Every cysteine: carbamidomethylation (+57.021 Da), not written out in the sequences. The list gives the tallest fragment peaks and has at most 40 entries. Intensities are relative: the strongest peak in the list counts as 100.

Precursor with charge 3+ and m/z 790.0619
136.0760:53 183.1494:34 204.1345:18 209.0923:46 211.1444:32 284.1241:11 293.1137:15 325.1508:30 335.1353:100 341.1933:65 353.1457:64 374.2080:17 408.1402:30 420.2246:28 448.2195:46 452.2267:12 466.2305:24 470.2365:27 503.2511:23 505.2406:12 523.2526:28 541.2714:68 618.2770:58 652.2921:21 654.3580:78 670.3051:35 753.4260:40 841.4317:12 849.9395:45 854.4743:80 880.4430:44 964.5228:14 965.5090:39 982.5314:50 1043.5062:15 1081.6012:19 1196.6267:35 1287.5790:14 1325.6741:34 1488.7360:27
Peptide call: EPGSLGEPLYEDVQTVLAEHGK (prob. 0.98)
Formula: C104H162N26O37; Error: +1.9 ppm; Explained intensity: 80%; Cleavages seen: 13 of 21; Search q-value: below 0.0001; Species: Moorella thermoacetica; Order not shown by the fragments: E1-G3, S4-E7, P8-L9, L17-A18, G21-K22
Explained peaks:
m/z 854.4743: y8
m/z 654.3580: y6
m/z 341.1933: y3
m/z 353.1457: b4-H2O
m/z 618.2770: int. PLYED
m/z 136.0760: immonium Y
m/z 982.5314: y9
m/z 209.0923: b2-H2O
m/z 849.9395: y15++
m/z 880.4430: b9
m/z 753.4260: y7
m/z 965.5090: y9-NH3
m/z 1196.6267: y11
m/z 670.3051: b7
m/z 183.1494: int. PL-CO
m/z 1325.6741: y12
m/z 211.1444: int. PL
m/z 408.1402: int. YED
m/z 523.2526: b6-H2O
m/z 470.2365: y4
m/z 1488.7360: y13
m/z 466.2305: b5-H2O
m/z 503.2511: int. EPLY
m/z 652.2921: b7-H2O
m/z 1081.6012: y10
m/z 204.1345: y2
m/z 374.2080: int. PLY
m/z 1043.5062: b10
m/z 293.1137: int. YE
m/z 1287.5790: b12
m/z 964.5228: y9-H2O
m/z 452.2267: y4-H2O
m/z 841.4317: y15-NH3++
m/z 284.1241: b3

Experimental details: Source organism: Moorella thermoacetica ATCC 39073. Sample details: strain: ATCC 39073. The proteins were cleaved with trypsin. Fragmentation was carried out by HCD, with Orbitrap Fusion Lumos as the instrument.